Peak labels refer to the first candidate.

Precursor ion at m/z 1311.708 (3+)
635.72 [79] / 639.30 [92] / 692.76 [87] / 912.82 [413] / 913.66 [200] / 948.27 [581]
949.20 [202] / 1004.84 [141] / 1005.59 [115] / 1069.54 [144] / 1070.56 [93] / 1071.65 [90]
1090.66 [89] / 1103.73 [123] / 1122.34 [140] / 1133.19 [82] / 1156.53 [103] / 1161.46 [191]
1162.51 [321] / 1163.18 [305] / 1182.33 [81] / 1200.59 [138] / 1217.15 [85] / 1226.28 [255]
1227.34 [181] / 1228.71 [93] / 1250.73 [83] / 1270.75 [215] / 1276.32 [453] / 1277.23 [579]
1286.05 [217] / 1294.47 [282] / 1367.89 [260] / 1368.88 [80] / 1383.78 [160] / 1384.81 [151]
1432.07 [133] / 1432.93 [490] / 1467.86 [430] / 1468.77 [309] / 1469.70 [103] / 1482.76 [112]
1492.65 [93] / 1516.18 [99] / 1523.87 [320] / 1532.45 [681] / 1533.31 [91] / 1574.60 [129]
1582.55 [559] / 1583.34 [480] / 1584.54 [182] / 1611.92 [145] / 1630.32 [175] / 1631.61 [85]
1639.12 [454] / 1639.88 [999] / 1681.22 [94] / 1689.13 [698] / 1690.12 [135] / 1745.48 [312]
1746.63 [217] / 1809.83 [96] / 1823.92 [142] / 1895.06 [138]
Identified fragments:
| m/z | ion |
|---|---|
| 948.27 | y18 2+ |
| 1582.55 | y31 2+ |
| 1432.93 | b28 2+ |
| 1639.12 | y32 2+ |
| 1467.86 | y29 2+ |
| 1367.89 | y27 2+ |
| 1226.28 | y24 2+ |
| 1161.46 | y23 2+ |
| 1383.78 | b13 |
| 1611.92 | b15 |
| 1069.54 | y10 |
| 1823.92 | y17 |
| 1004.84 | y19 2+ |
| 1895.06 | y18 |
| 1482.76 | b14 |
| 1156.53 | y11 |
| 639.30 | b6-H2O |
| 1217.15 | y24-H2O 2+ |
| 1133.19 | y22 2+ |
| 635.72 | y12 2+ |
Hits:
1) NTTQLVLTQAEIAVEGSGLLAPQTIDISSPIKPGDEVK: 0.90
PTMs: none | Chemical formula: C172H290N44O60 | Monoisotopic mass: 3932.0994 Da | Bond coverage: 14 of 37 | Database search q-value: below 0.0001 | Residues whose order the peaks leave open: N1-V6, T8-Q9, A10-E11, I12-A13, S17-L19, P22-D26, S29-K38

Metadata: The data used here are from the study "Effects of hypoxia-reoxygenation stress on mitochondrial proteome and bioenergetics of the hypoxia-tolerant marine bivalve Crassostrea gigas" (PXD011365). Sample from Magallana gigas. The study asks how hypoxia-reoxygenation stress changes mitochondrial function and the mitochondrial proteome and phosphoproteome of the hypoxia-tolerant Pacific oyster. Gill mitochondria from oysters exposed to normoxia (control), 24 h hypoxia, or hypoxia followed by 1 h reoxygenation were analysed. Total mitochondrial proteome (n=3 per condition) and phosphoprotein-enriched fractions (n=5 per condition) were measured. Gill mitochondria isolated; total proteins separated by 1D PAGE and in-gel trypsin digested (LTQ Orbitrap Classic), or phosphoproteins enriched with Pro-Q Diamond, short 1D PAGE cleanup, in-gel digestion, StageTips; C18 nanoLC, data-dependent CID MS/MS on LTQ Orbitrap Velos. The sample: material: gill mitochondria; extract: phosphoprotein-enriched mitochondrial proteins. The sample was digested using trypsin. Fragments were measured at unit resolution, so match them within 0.5 m/z.